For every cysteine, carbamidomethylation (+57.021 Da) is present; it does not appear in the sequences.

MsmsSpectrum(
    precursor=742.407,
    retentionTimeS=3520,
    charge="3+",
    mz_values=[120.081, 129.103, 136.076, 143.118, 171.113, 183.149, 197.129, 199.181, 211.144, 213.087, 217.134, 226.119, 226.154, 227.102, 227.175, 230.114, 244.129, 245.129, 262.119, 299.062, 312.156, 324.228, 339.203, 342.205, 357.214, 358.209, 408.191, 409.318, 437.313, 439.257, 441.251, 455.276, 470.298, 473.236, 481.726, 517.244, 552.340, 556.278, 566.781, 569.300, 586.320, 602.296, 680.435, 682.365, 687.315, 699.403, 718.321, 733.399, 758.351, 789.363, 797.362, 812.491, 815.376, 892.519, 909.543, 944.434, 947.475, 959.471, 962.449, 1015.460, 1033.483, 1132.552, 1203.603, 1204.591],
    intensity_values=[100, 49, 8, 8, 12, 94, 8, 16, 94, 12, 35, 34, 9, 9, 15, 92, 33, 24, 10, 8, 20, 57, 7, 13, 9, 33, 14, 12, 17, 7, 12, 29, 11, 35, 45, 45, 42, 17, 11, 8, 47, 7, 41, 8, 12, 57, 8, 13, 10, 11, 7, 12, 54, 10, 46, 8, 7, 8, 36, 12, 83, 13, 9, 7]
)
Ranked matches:
1. PFPVDMAGFAVALPLLLDKPN	high, 99%
PTMs: none | Molecular formula: C106H165N23O27S | Calculated monoisotopic mass: 2224.1966 Da | Matched intensity: 80% | Species: Homo sapiens
Peak annotations:
mz,ion
120.081,F immonium
143.118,internal AV-CO
171.113,internal AV
183.149,internal LP-CO
197.129,internal PV
199.181,internal LL-CO
211.144,internal LP
213.087,y2-NH3
217.134,a2
226.154,internal KP
227.175,internal LL
230.114,y2
244.129,internal DK
245.129,b2
312.156,internal PVD
324.228,internal LPL
342.205,internal LLD
357.214,internal LDK
358.209,y3
437.313,internal LPLL
441.251,b4
455.276,y8^2
470.298,internal LLDK
473.236,y4
552.340,internal PLLLD
556.278,b5
569.300,y5-NH3
586.320,y5
680.435,internal PLLLDK
687.315,b6
699.403,y6
758.351,b7
797.362,b8-H2O
812.491,y7
815.376,b8
892.519,y8-NH3
909.543,y8
944.434,b9-H2O
962.449,b9
1015.460,b10-H2O
1033.483,b10
1132.552,b11
1203.603,b12

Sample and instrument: Sampled organism(s): Homo sapiens. For these spectra the fragmentation method was HCD.